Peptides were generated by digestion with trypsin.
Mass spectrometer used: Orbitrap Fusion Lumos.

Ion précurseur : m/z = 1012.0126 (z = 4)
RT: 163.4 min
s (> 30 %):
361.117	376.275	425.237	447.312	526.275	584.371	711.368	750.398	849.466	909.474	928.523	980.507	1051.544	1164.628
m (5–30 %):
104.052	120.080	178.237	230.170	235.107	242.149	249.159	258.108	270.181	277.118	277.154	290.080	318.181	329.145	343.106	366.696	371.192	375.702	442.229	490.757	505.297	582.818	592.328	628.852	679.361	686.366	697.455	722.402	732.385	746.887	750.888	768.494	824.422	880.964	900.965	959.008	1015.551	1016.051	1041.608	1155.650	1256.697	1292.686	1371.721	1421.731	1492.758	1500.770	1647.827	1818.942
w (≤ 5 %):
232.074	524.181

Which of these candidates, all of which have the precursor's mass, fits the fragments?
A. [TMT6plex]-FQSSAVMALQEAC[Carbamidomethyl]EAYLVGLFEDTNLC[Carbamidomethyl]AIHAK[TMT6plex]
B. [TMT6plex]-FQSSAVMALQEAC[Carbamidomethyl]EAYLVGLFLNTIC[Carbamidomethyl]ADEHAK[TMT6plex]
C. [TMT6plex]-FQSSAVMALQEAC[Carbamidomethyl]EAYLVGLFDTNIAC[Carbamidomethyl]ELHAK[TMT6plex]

The answer is A.

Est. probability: 99%
Peak annotations: b6 (849.466), b8 (1051.544), y3 (584.371), b7 (980.507), b9 (1164.628), b5 (750.398), y2 (447.312), y6 (928.523), internal EAC[Carbamidomethyl] (361.117), y14++ (909.474), y1 (376.275), y4 (697.455), y12++ (824.422), b10 (1292.686), y5 (768.494), internal QE (258.108), b11 (1421.731), internal C[Carbamidomethyl]E (290.080), y15++ (959.008), y8 (1155.650), y7 (1041.608), y11++ (750.888), y9 (1256.697), immonium F (120.080), y10 (1371.721), y16++ M+1 (1016.051), b12 (1492.758), whole tag (230.170), y12 (1647.827), internal QEA (329.145), y10++ (686.366), b4 (679.361), internal LQ (242.149), internal YL-CO (249.159), internal FE (277.118), y11 (1500.770), y14-NH3++ (900.965), y13++ (880.964), immonium M (104.052), y9++ (628.852), internal ALQE (442.229), internal LVG (270.181), internal GLF (318.181), b3 (592.328), internal LQE (371.192), internal EAC[Carbamidomethyl]-H2O (343.106), b2 (505.297), y16++ (1015.551), internal AY (235.107), a5 (722.402), b5-H2O (732.385), internal YL (277.154), internal C[Carbamidomethyl]EAY (524.181), internal AC[Carbamidomethyl] (232.074)